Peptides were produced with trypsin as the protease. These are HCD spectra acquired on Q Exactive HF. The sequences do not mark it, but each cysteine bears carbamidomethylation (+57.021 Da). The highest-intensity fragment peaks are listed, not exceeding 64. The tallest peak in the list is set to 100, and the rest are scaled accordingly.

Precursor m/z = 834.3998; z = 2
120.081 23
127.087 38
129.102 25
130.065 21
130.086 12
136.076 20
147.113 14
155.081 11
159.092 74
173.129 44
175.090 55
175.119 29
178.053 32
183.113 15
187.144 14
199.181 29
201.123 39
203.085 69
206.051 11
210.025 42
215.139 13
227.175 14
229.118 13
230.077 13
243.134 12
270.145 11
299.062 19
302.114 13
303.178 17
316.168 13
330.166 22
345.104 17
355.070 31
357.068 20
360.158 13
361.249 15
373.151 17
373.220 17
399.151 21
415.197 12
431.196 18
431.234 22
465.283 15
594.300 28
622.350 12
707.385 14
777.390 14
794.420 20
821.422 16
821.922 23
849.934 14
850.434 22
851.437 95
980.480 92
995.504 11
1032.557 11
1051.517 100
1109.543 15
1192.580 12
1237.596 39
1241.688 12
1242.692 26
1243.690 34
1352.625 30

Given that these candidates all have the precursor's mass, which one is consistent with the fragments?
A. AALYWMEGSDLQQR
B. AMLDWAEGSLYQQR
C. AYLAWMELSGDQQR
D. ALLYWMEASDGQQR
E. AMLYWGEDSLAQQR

B fits best. Matching the b and y ions to the spectrum gives 3 for A, 14 for B, 3 for C, 3 for D and 6 for E.

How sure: very strong, 99%
Explained peaks: 136.08 imm Y, 159.09 imm W, 173.13 internal-SL-CO, 175.09 a2, 175.12 y1, 183.11 internal-SL-H2O, 201.12 internal-SL, 203.09 b2, 229.12 internal-LD, 302.11 internal-DW, 303.18 y2, 316.17 b3, 360.16 internal-MLD, 373.15 internal-DWA, 415.20 internal-LDW, 431.20 b4, 431.23 y3, 594.30 y4, 707.39 y5, 777.39 y6-NH3, 794.42 y6, 851.44 y7, 980.48 y8, 1051.52 y9, 1237.60 y10, 1352.63 y11